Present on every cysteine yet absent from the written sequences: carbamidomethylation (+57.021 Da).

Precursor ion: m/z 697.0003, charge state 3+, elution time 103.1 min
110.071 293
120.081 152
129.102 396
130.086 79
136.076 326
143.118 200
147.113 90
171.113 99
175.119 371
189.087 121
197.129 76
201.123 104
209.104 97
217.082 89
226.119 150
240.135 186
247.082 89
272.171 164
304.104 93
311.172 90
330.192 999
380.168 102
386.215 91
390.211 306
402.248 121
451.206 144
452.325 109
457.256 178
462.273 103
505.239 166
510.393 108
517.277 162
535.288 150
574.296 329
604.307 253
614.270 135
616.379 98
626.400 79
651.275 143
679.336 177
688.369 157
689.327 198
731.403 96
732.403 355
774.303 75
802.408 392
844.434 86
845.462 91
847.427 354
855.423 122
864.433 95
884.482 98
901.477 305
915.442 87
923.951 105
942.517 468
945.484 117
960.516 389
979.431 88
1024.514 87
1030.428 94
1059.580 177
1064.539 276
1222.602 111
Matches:
#1 NQHAYCQQVLDKVDTNR, 99%
Calculated monoisotopic mass: 2087.9807 Da
Error: -0.8 ppm
Explained intensity: 33%
Backbone bonds with an ion: 13 of 16
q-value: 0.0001
Protein match: Methoxy mycolic acid synthase MmaA3 (mmaA3, P0CH91)
Position in protein: 104-120
Species: Mycobacterium tuberculosis
Measured neutral mass: 2087.979 Da
Residues the ladder does not order: N1-Q2, T15-N16
Fragment matches:
110.071 293 imm H
120.081 152 ?
129.102 396 ?
130.086 79 ?
136.076 326 imm Y
143.118 200 ?
147.113 90 ?
171.113 99 ?
175.119 371 y1
189.087 121 ?
197.129 76 ?
201.123 104 ?
209.104 97 ?
217.082 89 ?
226.119 150 ?
240.135 186 ?
247.082 89 ?
272.171 164 ?
304.104 93 ?
311.172 90 ?
330.192 999 ?
380.168 102 b3
386.215 91 ?
390.211 306 y3
402.248 121 ?
451.206 144 b4
452.325 109 ?
457.256 178 ?
462.273 103 ?
505.239 166 y4
510.393 108 ?
517.277 162 ?
535.288 150 ?
574.296 329 ?
604.307 253 y5
614.270 135 b5
616.379 98 ?
626.400 79 ?
651.275 143 ?
679.336 177 ?
688.369 157 ?
689.327 198 ?
731.403 96 ?
732.403 355 y6
774.303 75 b6
802.408 392 ?
844.434 86 ?
845.462 91 ?
847.427 354 y7
855.423 122 y14++
864.433 95 ?
884.482 98 ?
901.477 305 ?
915.442 87 y15-NH3++
923.951 105 y15++
942.517 468 ?
945.484 117 ?
960.516 389 y8
979.431 88 ?
1024.514 87 ?
1030.428 94 b8
1059.580 177 y9
1064.539 276 ?
1222.602 111 ?

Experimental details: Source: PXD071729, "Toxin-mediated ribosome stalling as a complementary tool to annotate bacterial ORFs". Source organism: Mycobacterium tuberculosis H37Rv. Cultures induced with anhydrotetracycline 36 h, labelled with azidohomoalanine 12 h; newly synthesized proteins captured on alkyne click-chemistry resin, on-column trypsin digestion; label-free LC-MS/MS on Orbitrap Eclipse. The digestion used trypsin. MS/MS acquired on Orbitrap Eclipse.